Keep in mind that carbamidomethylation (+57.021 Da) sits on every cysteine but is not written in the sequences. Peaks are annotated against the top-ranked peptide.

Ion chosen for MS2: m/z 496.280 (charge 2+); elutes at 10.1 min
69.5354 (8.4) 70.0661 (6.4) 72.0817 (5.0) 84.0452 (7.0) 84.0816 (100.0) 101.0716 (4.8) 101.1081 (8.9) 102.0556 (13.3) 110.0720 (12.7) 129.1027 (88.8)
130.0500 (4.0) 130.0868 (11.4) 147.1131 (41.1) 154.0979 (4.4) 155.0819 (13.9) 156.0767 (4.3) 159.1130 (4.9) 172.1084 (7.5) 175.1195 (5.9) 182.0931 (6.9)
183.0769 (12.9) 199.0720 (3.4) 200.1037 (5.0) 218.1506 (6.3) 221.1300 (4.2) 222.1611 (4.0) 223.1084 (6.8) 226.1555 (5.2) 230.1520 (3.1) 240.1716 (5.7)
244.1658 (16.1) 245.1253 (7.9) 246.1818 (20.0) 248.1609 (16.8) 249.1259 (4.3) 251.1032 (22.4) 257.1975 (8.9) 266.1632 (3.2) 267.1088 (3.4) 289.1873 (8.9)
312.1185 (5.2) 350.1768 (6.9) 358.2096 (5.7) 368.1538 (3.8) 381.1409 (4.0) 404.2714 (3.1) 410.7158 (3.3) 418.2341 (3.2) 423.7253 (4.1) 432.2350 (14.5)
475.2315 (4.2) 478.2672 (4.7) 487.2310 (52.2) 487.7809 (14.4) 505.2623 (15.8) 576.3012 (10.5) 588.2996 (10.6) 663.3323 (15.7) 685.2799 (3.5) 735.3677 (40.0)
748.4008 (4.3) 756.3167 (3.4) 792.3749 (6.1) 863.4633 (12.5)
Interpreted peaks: 147.1131 is y1, 244.1658 is y2, 358.2096 is y3, 588.2996 is y5, 735.3677 is y6, 863.4633 is y7, 432.2350 is y7++, 257.1975 is b2, 748.4008 is b6, 129.1027 is y1-H2O, 130.0868 is y1-NH3, 226.1555 is y2-H2O, 423.7253 is y7-NH3++, 240.1716 is b2-NH3, 101.1081 is a1, 70.0661 is imm(P), 84.0452 is imm(E-H2O), 84.0816 is imm(K-NH3), 102.0556 is imm(E)
Interpretation: KKFTENPK, fairly confident
Bond coverage: 6 of 7
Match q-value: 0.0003
Protein match: Hydroxyacyl-coenzyme A dehydrogenase, mitochondrial (Hadh, Q61425)
Precursor neutral mass: 990.545 Da
Residues whose order the peaks leave open: T4-E5
Likely also present: QAESASEAAK (2+, m/z 496.24): 200.1037 is b2, 218.1506 is y2, 289.1873 is y3, 505.2623 is y5, 576.3012 is y6, 663.3323 is y7, 792.3749 is y8

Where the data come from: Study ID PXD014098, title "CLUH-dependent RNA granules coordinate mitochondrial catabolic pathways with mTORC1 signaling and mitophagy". Sample species: Mus musculus. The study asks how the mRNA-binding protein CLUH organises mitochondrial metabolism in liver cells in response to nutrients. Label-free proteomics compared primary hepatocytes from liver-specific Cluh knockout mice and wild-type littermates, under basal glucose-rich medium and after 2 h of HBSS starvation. Conditions of this sample: material: primary hepatocytes; genotype: liver-specific Cluh knockout. The proteins were cleaved with trypsin. Precursors were fragmented using HCD; instrument: Q Exactive.